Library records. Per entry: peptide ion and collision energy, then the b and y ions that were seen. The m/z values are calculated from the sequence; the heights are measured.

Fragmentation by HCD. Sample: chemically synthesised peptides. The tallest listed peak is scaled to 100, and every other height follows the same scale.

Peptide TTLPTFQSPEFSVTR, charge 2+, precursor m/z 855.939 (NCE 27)
(175.119 1) "y1"
(203.103 5) "b2"
(276.167 2) "y2"
(316.187 1) "b3"
(375.235 1) "y3"
(413.239 1) "b4"
(418.219 1) "y7++"
(461.735 1) "y8++"
(462.267 3) "y4"
(514.287 1) "b5"
(525.764 1) "y9++"
(599.299 2) "y10++"
(609.336 2) "y5"
(649.822 1) "y11++"
(661.356 2) "b6"
(698.349 100) "y12++"
(738.378 1) "y6"
(754.891 22) "y13++"
(789.414 1) "b7"
(835.431 19) "y7"
(876.446 1) "b8"
(922.463 21) "y8"
(1050.521 14) "y9"
(1102.542 1) "b10"
(1197.590 8) "y10"
(1249.610 1) "b11"
(1298.638 5) "y11"
(1395.690 22) "y12"
(1508.774 1) "y13"

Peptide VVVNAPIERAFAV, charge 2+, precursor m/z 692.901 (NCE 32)
(118.086 3) "y1"
(189.123 7) "y2"
(199.144 57) "b2"
(298.213 9) "b3"
(336.192 1) "y3"
(412.255 5) "b4"
(451.758 13) "y8++"
(483.293 10) "b5"
(487.277 3) "y9++"
(489.790 1) "b9++"
(525.309 1) "b10++"
(563.330 6) "y5"
(580.345 1) "b6"
(634.362 1) "b12++"
(692.373 6) "y6"
(805.457 5) "y7"
(902.509 100) "y8"
(973.547 23) "y9"
(978.573 1) "b9"
(1049.610 3) "b10"
(1087.589 40) "y10"
(1186.658 27) "y11"
(1196.679 3) "b11"
(1267.716 1) "b12"
(1285.726 1) "y12"

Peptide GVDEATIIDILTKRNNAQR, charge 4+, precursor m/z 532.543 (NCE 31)
(157.097 42) "b2"
(175.119 7) "y1"
(272.124 16) "b3"
(367.548 1) "y9+++"
(374.215 1) "y3"
(379.704 2) "y6++"
(401.167 3) "b4"
(405.242 4) "y10+++"
(443.585 2) "y11+++"
(443.752 3) "y7++"
(472.204 1) "b5"
(481.279 12) "y12+++"
(494.276 11) "y8++"
(518.974 12) "y13+++"
(547.305 1) "b15+++"
(550.818 14) "y9++"
(552.657 18) "y14+++"
(576.336 25) "y15+++"
(607.360 28) "y10++"
(619.350 4) "y16+++"
(651.685 14) "b18+++"
(657.692 26) "y17+++"
(664.873 58) "y11++"
(721.415 100) "y12++"
(777.957 45) "y13++"
(828.481 48) "y14++"
(864.000 42) "y15++"

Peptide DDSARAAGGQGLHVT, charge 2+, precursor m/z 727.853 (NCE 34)
(110.071 100) "Imm-H"
(120.066 1) "y1"
(219.134 2) "y2"
(231.061 2) "b2"
(318.093 1) "b3"
(356.193 14) "y3"
(389.130 1) "b4"
(401.178 1) "b9++"
(465.207 2) "b10++"
(469.277 1) "y4"
(493.718 11) "b11++"
(526.298 1) "y5"
(533.791 1) "y11++"
(545.231 2) "b5"
(550.260 2) "b12++"
(612.826 4) "y13++"
(616.269 1) "b6"
(618.789 50) "b13++"
(668.324 8) "b14++"
(670.339 1) "y14++"
(687.306 3) "b7"
(711.378 1) "y7"
(744.327 2) "b8"
(768.400 1) "y8"
(801.349 2) "b9"
(839.437 1) "y9"
(910.474 1) "y10"
(929.407 4) "b10"
(986.429 23) "b11"
(1066.575 1) "y11"
(1099.513 54) "b12"
(1236.572 2) "b13"

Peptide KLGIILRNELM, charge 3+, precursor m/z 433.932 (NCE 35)
(150.058 100) "y1"
(242.186 9) "b2"
(263.142 3) "y2"
(299.208 4) "b3"
(397.784 4) "b7++"
(412.292 18) "b4"
(454.806 14) "b8++"
(519.327 66) "b9++"
(525.376 7) "b5"
(575.869 6) "b10++"
(638.460 1) "b6"
(662.329 3) "y5"
(775.413 3) "y6"
(794.561 1) "b7"
(1037.647 8) "b9"

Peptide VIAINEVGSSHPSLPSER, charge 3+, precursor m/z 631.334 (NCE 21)
(175.119 1) "y1"
(213.160 19) "b2"
(284.197 10) "b3"
(393.211 1) "y7++"
(397.281 3) "b4"
(461.741 1) "y8++"
(488.246 1) "y4"
(505.257 1) "y9++"
(511.324 1) "b5"
(548.773 1) "y10++"
(554.293 1) "b11++"
(577.283 9) "y11++"
(626.818 8) "y12++"
(640.366 1) "b6"
(691.339 7) "y13++"
(739.435 1) "b7"
(748.360 31) "y14++"
(785.415 4) "y7"
(804.902 19) "y15++"
(840.421 100) "y16++"
(896.963 3) "y17++"

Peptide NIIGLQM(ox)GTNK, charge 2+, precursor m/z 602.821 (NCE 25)
(147.113 2) "y1"
(228.134 100) "b2"
(261.156 3) "y2"
(341.218 29) "b3"
(347.663 1) "y6++"
(362.203 1) "y3"
(398.240 9) "b4"
(404.205 2) "y7++"
(419.225 5) "y4"
(432.716 2) "y8++"
(489.258 75) "y9++"
(511.324 3) "b5"
(545.800 3) "y10++"
(566.260 7) "y5"
(639.382 1) "b6"
(694.319 12) "y6"
(786.418 1) "b7"
(807.403 8) "y7"
(843.439 1) "b8"
(864.424 75) "y8"
(944.487 1) "b9"
(977.508 65) "y9"
(1058.530 1) "b10"
(1090.593 1) "y10"

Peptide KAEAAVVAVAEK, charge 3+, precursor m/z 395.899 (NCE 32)
(147.113 45) "y1"
(200.139 9) "b2"
(223.634 2) "y4++"
(259.153 5) "y5++"
(276.155 34) "y2"
(329.182 14) "b3"
(347.193 81) "y3"
(400.219 22) "b4"
(446.261 56) "y4"
(471.256 91) "b5"
(517.298 100) "y5"
(570.325 96) "b6"
(616.366 40) "y6"
(669.393 14) "b7"
(715.435 3) "y7"
(740.430 3) "b8"

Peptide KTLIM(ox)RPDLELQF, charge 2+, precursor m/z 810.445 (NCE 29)
(166.086 7) "y1"
(230.150 9) "b2"
(294.145 28) "y2"
(343.234 6) "b3"
(407.229 9) "y3"
(456.318 8) "b4"
(486.271 6) "b8++"
(536.271 2) "y4"
(542.813 4) "b9++"
(603.353 3) "b5"
(607.334 40) "b10++"
(649.356 5) "y5"
(663.876 53) "b11++"
(727.905 100) "b12++"
(746.397 2) "y12++"
(759.455 9) "b6"
(861.435 5) "y7"
(971.534 12) "b8"
(1017.536 7) "y8"
(1084.618 7) "b9"
(1164.572 10) "y9"
(1213.661 24) "b10"
(1277.656 6) "y10"
(1326.745 26) "b11"
(1390.740 7) "y11"
(1491.788 3) "y12"

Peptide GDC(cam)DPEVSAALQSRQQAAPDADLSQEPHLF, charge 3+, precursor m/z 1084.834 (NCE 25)
(333.086 3) "b3"
(448.113 7) "b4"
(513.282 5) "y4"
(642.325 1) "y5"
(674.209 3) "b6"
(684.825 4) "y12++"
(770.383 1) "y6"
(773.277 10) "b7"
(857.415 3) "y7"
(860.309 2) "b8"
(871.892 1) "b16++"
(907.410 3) "b17++"
(942.929 11) "b18++"
(961.971 2) "y17++"
(970.499 2) "y8"
(1002.383 1) "b10"
(1005.487 5) "y18++"
(1069.517 4) "y19++"
(1085.526 100) "y9"
(1126.059 5) "y20++"
(1156.563 1) "y10"
(1161.577 4) "y21++"
(1197.096 4) "y22++"
(1198.543 2) "b23++"
(1240.612 12) "y23++"
(1243.526 1) "b12"
(1290.146 3) "y24++"
(1368.643 11) "y12"
(1403.194 9) "y26++"
(1439.680 2) "y13"
(1460.707 1) "y27++"
(1510.717 1) "y14"

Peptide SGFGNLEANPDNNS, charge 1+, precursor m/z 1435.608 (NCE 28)
(292.129 1) "b3"
(334.136 4) "y3"
(449.163 2) "y4"
(463.194 6) "b5"
(546.215 100) "y5"
(576.278 12) "b6"
(660.258 38) "y6"
(705.320 10) "b7"
(731.295 11) "y7"
(776.357 17) "b8"
(860.338 5) "y8"
(890.400 42) "b9"
(973.422 4) "y9"
(987.453 2) "b10"
(1087.465 2) "y10"
(1102.480 4) "b11"
(1144.487 2) "y11"
(1216.523 5) "b12"
(1330.566 4) "b13"

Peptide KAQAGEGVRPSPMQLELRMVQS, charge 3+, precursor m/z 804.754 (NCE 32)
(106.050 5) "y1"
(200.139 41) "b2"
(234.108 14) "y2"
(328.198 27) "b3"
(333.177 2) "y3"
(371.198 1) "b8++"
(399.235 21) "b4"
(449.249 14) "b9++"
(456.257 4) "b5"
(464.217 2) "y4"
(541.291 4) "b11++"
(585.299 7) "b6"
(589.817 1) "b12++"
(620.318 5) "y5"
(642.321 2) "b7"
(655.338 8) "b13++"
(666.344 3) "y11++"
(719.367 10) "b14++"
(733.403 33) "y6"
(741.389 5) "b8"
(758.387 4) "y13++"
(775.909 6) "b15++"
(836.437 7) "y14++"
(840.430 9) "b16++"
(862.445 14) "y7"
(885.971 4) "y15++"
(897.490 4) "b9"
(914.482 40) "y16++"
(975.529 12) "y8"
(979.003 13) "y17++"
(1007.514 81) "y18++"
(1040.543 2) "b19++"
(1043.033 91) "y19++"
(1081.575 3) "b11"
(1090.077 9) "b20++"
(1103.588 6) "y9"
(1107.062 71) "y20++"
(1142.580 100) "y21++"
(1234.628 2) "y10"
(1331.681 2) "y11"

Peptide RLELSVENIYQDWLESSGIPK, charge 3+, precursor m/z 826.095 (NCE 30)
(147.113 16) "y1"
(244.166 100) "y2"
(357.250 4) "y3"
(471.256 4) "b8++"
(501.303 3) "y5"
(512.319 3) "b4"
(527.798 10) "b9++"
(588.335 13) "y6"
(599.351 9) "b5"
(609.330 3) "b10++"
(698.420 24) "b6"
(717.378 28) "y7"
(730.873 8) "b12++"
(823.912 9) "b13++"
(827.462 31) "b7"
(830.462 22) "y8"
(941.505 61) "b8"
(1016.541 15) "y9"
(1054.589 58) "b9"
(1131.568 24) "y10"
(1217.652 18) "b10"
(1259.627 12) "y11"
(1345.711 4) "b11"
(1422.690 13) "y12"
(1460.738 18) "b12"